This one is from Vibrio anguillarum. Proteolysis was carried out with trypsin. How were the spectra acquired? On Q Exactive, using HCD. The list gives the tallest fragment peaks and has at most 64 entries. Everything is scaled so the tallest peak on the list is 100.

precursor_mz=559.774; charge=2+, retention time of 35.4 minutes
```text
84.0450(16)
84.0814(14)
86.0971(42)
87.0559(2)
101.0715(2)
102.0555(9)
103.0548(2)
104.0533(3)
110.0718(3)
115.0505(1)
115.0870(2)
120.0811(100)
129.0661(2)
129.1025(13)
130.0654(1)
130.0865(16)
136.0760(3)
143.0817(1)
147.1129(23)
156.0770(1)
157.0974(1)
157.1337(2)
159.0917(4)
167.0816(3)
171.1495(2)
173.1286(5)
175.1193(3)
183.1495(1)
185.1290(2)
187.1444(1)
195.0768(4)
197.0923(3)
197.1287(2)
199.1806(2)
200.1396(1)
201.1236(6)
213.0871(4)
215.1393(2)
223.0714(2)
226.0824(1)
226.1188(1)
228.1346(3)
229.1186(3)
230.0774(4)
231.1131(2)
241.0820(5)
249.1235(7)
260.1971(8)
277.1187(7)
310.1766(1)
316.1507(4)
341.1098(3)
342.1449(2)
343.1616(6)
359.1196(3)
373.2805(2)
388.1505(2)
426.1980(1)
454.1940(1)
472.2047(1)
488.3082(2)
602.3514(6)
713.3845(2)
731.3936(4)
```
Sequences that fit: {"(pyro)-QEFENDLIK": "99%"}
Modifications: cyclisation to pyroglutamate on the N-terminus; Formula: C50H75N11O18; Calculated mass: 1117.5292 Da; Matched intensity: 81%; Bonds covered: 7 of 8; Neutral mass: 1117.533 Da
Fragment ions:
147.1129 y1
260.1971 y2
373.2805 y3
488.3082 y4
602.3514 y5
731.3936 y6
241.0820 b2
388.1505 b3
129.1025 y1-18
130.0865 y1-17
713.3845 y6-18
223.0714 b2-18
84.0450 a1
213.0871 a2
201.1236 int DL-28
229.1186 int DL
230.0774 int ND
249.1235 int EF-28
277.1187 int EF
341.1098 int END-18
343.1616 int NDL
359.1196 int END
472.2047 int ENDL
84.0814 imm K-17
86.0971 imm L/I
87.0559 imm N
101.0715 imm Q
102.0555 imm E
120.0811 imm F